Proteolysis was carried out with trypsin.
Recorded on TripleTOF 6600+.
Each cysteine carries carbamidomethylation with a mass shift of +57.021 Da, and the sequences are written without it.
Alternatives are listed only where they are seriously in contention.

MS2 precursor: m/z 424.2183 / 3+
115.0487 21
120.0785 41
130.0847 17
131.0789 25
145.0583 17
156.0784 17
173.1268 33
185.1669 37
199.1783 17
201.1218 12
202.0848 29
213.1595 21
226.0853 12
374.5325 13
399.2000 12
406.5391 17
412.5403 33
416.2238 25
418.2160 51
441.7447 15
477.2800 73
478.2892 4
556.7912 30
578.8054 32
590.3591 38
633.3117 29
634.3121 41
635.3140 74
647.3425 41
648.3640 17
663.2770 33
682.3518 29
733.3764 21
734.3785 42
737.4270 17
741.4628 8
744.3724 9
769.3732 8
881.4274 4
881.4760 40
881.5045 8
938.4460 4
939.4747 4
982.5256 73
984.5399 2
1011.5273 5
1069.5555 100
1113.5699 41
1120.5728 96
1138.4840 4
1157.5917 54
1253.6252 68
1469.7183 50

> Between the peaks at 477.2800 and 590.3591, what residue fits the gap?
Measured gap 113.0791 versus residue mass 113.0841: a match to leucine or isoleucine (L/I).

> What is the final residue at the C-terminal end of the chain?
R (arginine).

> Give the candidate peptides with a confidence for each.
#1 GGSSTGSFLSSKR | 99%

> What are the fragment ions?
115.0487,b2
120.0785,imm. F
202.0848,b3
418.2160,p-H2O³⁺
477.2800,y4
578.8054,y11²⁺
590.3591,y5
663.2770,b8-H2O
737.4270,y6
881.4760,y8
982.5256,y9
1069.5555,y10

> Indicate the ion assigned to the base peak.
m/z 1069.5555 is assigned as y10, that is, the last 10 residues (STGSFLSSKR), charge 1+.